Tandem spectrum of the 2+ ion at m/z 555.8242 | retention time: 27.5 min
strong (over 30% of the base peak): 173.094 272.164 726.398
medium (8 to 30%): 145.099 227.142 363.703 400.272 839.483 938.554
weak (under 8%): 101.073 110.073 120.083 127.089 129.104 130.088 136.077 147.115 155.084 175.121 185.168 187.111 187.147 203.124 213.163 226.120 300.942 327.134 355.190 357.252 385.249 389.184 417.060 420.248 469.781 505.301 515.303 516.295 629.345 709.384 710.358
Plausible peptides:
- TAVIPNDKPR	99%
Mods: none | Elemental formula: C48H83N15O15 | Calculated monoisotopic mass: 1109.6193 Da | Order not shown by the fragments: K8-P9
Explained peaks: a2 at 145.10, b2-18 at 155.08, b2 at 173.09, y1 at 175.12, int VI-28 at 185.17, int VI at 213.16, b3 at 272.16, int PND at 327.13, y6-17(2+) at 355.19, a4 at 357.25, y6(2+) at 363.70, b4 at 385.25, y3 at 400.27, y7(2+) at 420.25, y8(2+) at 469.78, y9(2+) at 505.30, y4 at 515.30, y5 at 629.35, y6 at 726.40, y7 at 839.48, y8 at 938.55

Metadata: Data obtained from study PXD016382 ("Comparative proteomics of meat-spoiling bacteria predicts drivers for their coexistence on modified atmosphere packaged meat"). Enzyme: trypsin. The mass spectrometer used was Q Exactive HF-X, with HCD as the fragmentation method.